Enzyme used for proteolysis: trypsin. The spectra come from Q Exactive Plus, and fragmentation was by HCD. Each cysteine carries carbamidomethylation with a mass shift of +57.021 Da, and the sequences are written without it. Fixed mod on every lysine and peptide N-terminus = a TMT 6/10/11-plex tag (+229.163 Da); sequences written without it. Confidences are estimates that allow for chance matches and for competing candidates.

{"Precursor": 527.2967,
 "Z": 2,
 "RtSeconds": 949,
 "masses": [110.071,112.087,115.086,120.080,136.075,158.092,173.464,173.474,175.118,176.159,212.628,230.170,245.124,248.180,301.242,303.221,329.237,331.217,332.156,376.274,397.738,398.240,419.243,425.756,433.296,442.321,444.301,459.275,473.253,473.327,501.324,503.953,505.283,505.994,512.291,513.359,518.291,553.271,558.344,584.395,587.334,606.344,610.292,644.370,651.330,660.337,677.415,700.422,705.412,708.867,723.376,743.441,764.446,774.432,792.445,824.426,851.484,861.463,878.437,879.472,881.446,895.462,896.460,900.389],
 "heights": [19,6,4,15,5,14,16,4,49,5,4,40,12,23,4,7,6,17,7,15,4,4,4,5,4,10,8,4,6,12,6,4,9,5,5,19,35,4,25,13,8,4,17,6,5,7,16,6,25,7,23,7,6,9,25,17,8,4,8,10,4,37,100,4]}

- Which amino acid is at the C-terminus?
  Arginine, R.

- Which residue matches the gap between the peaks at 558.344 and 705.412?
  The spacing of 147.068 matches phenylalanine (F), whose residue mass is 147.068.

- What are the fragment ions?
  y1+ +R 175.118; y5+ 553.271; y6+ +G 610.292; y7+ +L 723.376; b1+ +T 331.217; b2+ +L 444.301; b3+ +G 501.324; b4+ +G 558.344; b5+ +F 705.412; b6+ +S 792.445; b7+ +S 879.472; y1-NH3+ 158.092; y2-NH3+ 245.124; y3-NH3+ 332.156; b6-H2O+ 774.432; b7-H2O+ 861.463; a1+ 303.221; a3+ 473.327; a5+ 677.415; a6+ 764.446; a7+ 851.484; parent-H2O++ 518.291; R-NH3 immonium 112.087; F immonium 120.080; cleaved tag 230.170

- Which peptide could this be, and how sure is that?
  TLGGFSSR
Estimated confidence: very strong
Looks chimeric with: TQQLHVAVEAVR [z=3] - b2+ 459.275; b3+ 587.334; y6+ 644.370; b4+ 700.422; y7+ 743.441